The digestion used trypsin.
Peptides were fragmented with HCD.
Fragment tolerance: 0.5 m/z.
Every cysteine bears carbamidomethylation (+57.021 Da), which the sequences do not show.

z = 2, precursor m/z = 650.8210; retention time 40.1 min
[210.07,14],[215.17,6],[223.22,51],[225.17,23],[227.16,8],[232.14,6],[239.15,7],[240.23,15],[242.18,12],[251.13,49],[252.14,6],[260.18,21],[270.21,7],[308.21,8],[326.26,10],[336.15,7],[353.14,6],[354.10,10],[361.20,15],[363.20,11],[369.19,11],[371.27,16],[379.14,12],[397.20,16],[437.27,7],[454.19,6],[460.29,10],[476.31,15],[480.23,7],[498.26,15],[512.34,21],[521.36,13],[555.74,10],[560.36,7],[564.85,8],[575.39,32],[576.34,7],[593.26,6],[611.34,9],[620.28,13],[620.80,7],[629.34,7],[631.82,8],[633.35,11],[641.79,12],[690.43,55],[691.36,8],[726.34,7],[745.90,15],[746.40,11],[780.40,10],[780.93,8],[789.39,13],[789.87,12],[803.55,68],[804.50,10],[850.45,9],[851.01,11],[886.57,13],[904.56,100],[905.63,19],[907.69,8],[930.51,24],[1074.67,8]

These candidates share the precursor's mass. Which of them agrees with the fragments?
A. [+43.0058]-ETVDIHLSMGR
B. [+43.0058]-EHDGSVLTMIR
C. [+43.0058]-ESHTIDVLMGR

Option C, [+43.0058]-ESHTIDVLMGR. Totals of matched b and y ions: 5 for A, 3 for B and 14 for C.

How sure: 90%
Fragment assignments: y2-NH3 at 215.17 | b2-H2O at 242.18 | b2 at 260.18 | y3 at 363.20 | a3 at 369.19 | b3-H2O at 379.14 | b3 at 397.20 | y4 at 476.31 | b4-H2O at 480.23 | b4 at 498.26 | y9++ at 521.36 | y10++ at 564.85 | y5 at 575.39 | y5 isotope at 576.34 | b5-H2O at 593.26 | b5 at 611.34 | parent-H2O++ at 641.79 | y6 at 690.43 | y6 isotope at 691.36 | b6 at 726.34 | y7 at 803.55 | y7 isotope at 804.50 | y8-H2O at 886.57 | y8 at 904.56 | y8 isotope at 905.63